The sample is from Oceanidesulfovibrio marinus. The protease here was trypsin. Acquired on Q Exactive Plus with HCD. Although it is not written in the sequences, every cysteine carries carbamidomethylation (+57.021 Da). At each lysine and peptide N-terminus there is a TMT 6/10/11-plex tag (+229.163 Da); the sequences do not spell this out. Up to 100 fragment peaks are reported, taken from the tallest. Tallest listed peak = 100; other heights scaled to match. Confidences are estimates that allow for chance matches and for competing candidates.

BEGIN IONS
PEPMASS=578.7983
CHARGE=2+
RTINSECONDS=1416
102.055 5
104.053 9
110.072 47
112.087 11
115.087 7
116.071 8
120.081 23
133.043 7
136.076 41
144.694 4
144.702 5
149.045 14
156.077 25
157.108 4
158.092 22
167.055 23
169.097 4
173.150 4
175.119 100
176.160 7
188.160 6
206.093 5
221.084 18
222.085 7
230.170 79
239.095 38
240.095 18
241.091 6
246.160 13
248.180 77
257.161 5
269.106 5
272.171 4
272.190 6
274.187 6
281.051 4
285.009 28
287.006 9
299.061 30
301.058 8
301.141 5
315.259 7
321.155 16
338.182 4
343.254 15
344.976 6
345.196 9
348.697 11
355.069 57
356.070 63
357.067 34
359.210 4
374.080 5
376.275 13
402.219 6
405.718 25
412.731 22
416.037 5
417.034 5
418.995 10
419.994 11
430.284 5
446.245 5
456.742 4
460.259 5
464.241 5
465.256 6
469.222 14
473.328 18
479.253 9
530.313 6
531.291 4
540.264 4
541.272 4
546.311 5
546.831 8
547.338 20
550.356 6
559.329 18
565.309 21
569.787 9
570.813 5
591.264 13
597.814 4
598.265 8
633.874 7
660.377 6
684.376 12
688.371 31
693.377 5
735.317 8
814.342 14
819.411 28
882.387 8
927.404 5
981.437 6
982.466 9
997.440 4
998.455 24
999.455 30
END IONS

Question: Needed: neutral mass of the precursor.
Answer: 1155.582 Da, from (m/z − 1.00728) × 2.

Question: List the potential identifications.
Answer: LSEEMYR
Conf.: 99%

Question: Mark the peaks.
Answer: 102.055 (imm(E)), 104.053 (imm(M)), 112.087 (imm(R-NH3)), 136.076 (imm(Y)), 157.108 (y1-H2O), 158.092 (y1-NH3), 175.119 (y1), 230.170 (tag ion), 315.259 (a1), 321.155 (y2-NH3), 338.182 (y2), 343.254 (b1), 430.284 (b2), 469.222 (y3), 559.329 (b3), 569.787 (precursor-H2O++), 598.265 (y4), 660.377 (a4), 688.371 (b4), 814.342 (y6), 819.411 (b5), 982.466 (b6)

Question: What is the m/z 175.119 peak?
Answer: That's y1 at m/z 175.119, in other words the last residue (R), charge 1+.

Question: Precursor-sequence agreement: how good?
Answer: m/z (calc) = 578.7971; error = +2.0 ppm.